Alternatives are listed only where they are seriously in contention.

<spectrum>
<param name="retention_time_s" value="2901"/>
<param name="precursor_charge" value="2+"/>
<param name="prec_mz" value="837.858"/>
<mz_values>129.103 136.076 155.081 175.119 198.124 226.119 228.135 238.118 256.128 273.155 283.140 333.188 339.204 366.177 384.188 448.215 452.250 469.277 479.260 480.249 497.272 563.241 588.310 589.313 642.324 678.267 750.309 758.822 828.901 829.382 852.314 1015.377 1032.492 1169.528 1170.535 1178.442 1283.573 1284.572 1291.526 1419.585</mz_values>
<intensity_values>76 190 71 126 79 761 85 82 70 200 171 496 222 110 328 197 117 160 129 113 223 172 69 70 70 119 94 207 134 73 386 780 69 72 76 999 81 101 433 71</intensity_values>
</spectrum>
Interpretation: TGPQLYYC(pam)DDDGTR
Confidence in the match: fairly confident, 90%
Mods: propionamide on C8
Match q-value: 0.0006
Residues the ladder does not order: T1-G2, G12-T13
Fragment annotation:
imm. Y 136.076
internal GP 155.081
y1+ 175.119
internal PQ-CO 198.124
internal PQ 226.119
a3+ 228.135
b3-H2O+ 238.118
b3+ 256.128
internal GPQ 283.140
y3+ 333.188
internal PQL 339.204
b4-H2O+ 366.177
b4+ 384.188
y4+ 448.215
a5+ 469.277
b5-H2O+ 479.260
b5-NH3+ 480.249
b5+ 497.272
y5+ 563.241
b6-H2O+ 642.324
y6+ 678.267
y12-NH3++ 750.309
y12++ 758.822
y7+ 852.314
y8+ 1015.377
y9+ 1178.442
y10+ 1291.526
y11+ 1419.585

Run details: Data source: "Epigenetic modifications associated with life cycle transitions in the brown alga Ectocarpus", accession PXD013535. Sample from Ectocarpus siliculosus. The sample: strain: Ec32; material: histones from isolated nuclei; extract: acid-extracted histones, SDS-PAGE gel band, protease digest. Peptides were generated by digestion with trypsin. For these measurements the instrument was Q Exactive HF-X and fragmentation was done by HCD.